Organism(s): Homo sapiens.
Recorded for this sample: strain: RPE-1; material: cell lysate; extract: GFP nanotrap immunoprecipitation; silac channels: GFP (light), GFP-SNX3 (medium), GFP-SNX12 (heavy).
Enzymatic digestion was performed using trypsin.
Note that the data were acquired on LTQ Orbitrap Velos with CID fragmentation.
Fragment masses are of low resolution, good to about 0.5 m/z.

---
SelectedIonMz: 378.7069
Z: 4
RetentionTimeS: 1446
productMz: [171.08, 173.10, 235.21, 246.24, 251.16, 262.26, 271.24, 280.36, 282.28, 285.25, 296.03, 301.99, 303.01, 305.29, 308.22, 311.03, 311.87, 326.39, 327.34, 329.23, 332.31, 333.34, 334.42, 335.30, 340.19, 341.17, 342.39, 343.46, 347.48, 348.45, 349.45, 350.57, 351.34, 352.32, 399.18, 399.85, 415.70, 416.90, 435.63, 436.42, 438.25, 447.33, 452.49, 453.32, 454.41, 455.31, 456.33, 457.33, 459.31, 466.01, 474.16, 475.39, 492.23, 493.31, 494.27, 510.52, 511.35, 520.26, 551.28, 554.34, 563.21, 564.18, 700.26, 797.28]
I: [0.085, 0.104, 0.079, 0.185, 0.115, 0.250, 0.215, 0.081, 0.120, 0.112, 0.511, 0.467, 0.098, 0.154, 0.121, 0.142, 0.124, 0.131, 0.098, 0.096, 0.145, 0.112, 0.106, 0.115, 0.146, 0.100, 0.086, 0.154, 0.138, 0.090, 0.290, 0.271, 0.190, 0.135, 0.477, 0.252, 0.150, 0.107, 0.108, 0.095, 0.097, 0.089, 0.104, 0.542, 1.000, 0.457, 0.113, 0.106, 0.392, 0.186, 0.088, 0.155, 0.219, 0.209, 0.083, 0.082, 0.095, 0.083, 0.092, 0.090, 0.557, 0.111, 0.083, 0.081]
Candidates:
- K(+8.01)LHSLQPHAC(+57.02)FR(+10.01), probability 0.99
Modified residues: a heavy SILAC label on K1, carbamidomethylation on C10 and a heavy SILAC label on R12
Molecular formula: C54[13C]12H104N16[15N]6O16S
Theoretical neutral mass: 1510.7946 Da
Intensity explained: 20%
Protein: Cytoplasmic dynein 1 heavy chain 1 (DYNC1H1, Q14204)
Residues: 4112-4123
Measured neutral mass: 1510.798 Da
Residues the ladder does not order: L2-Q6, F11-R12
Explained peaks: 332.31 -> y2, 399.18 -> y6++, 459.31 -> y11+++, 474.16 -> b4 or y3-H2O, 475.39 -> b8++, 492.23 -> y3, 563.21 -> y4, 564.18 -> y4 M+1, 700.26 -> y5, 797.28 -> y6